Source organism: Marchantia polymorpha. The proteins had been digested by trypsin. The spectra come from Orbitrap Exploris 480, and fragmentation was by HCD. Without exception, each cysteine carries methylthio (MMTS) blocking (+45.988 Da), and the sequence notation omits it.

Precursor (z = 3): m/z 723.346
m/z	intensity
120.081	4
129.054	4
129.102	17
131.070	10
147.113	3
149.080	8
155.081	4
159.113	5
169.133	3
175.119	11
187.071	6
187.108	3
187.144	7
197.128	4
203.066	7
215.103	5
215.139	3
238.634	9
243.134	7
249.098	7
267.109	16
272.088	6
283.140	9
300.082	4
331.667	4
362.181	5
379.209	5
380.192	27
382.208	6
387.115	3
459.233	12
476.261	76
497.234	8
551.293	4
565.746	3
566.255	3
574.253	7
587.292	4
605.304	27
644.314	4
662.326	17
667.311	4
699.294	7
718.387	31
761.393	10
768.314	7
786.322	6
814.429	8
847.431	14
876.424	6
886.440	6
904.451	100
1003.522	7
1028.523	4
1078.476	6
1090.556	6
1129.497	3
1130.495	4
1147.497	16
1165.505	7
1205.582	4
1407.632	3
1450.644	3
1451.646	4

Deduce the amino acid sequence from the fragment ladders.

The uncharged mass of the precursor at m/z 723.346 (3+) is 2167.016 Da.

y series, reading in from the C-terminus, initial value water plus a proton (19.018):
y1 175.119: +156.101 = R
y3 379.209: +204.090 = maybe F + G; order not shown
y4 476.261: +97.052 = P
y5 605.304: +129.043 = E
y6 718.387: +113.083 = L/I
y7 847.431: +129.044 = E
y8 904.451: +57.020 = G
y9 1003.522: +99.071 = V
y10 1090.556: +87.034 = S
y11 1205.582: +115.026 = D
y13 1407.632: +202.050 = maybe D + S; order not shown
Intact peptide (MH+) less the final y ion: 760.39 = an open gap

The b series is read from the N-terminus and starts from a proton (1.007):
b2 267.109: +266.102 = maybe E + H; order not shown
b3 380.192: +113.083 = L/I
b 662.326: +282.134 = an open gap
b 761.393: +99.067 = V
b 876.424: +115.031 = D
b 1078.476: +202.052 = maybe D + S; order not shown
b 1165.505: +87.029 = S
b 1450.644: +285.139 = maybe E + R, or V + W; order not shown

Joining the ladders at b 876.424 and y 1205.582: 87.02 = S

The steps fix <266.102>L<282.134>VDSDSVGELEP<204.090>R, where a mass stands for residues that they leave open. Mass does not tell L from I, so L stands for either.

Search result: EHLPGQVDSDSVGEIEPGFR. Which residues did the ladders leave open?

EH weighs 266.102, for the gap of 266.102.
PGQ weighs 282.133, for the gap of 282.134.
GF weighs 204.090, for the gap of 204.090.
Whole peptide: calculated 2167.018 Da, measured 2167.016.

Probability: 0.99
Peak labels: 175.119 [y1+], 379.209 [y3+], 476.261 [y4+], 238.634 [y4++], 605.304 [y5+], 718.387 [y6+], 847.431 [y7+], 904.451 [y8+], 1003.522 [y9+], 1090.556 [y10+], 1205.582 [y11+], 1407.632 [y13+], 267.109 [b2+], 380.192 [b3+], 662.326 [b6+], 331.667 [b6++], 761.393 [b7+], 876.424 [b8+], 1078.476 [b10+], 1165.505 [b11+], 1450.644 [b14+], 587.292 [y5-H2O+], 886.440 [y8-H2O+], 249.098 [b2-H2O+], 362.181 [b3-H2O+], 459.233 [b4-H2O+], 644.314 [b6-H2O+], 1147.497 [b11-H2O+], 574.253 [b11-H2O++], 155.081 [int(PG)], 159.113 [int(SV-CO)], 187.071 [int(GE)], 187.108 [int(SV)], 203.066 [int(DS)], 215.103 [int(VD)], 215.139 [int(EI-CO)], 243.134 [int(EI)], 283.140 [int(PGQ)], 382.208 [int(PGQV)], 497.234 [int(PGQVD)], 120.081 [imm F], 1451.646 [b14+ 13C]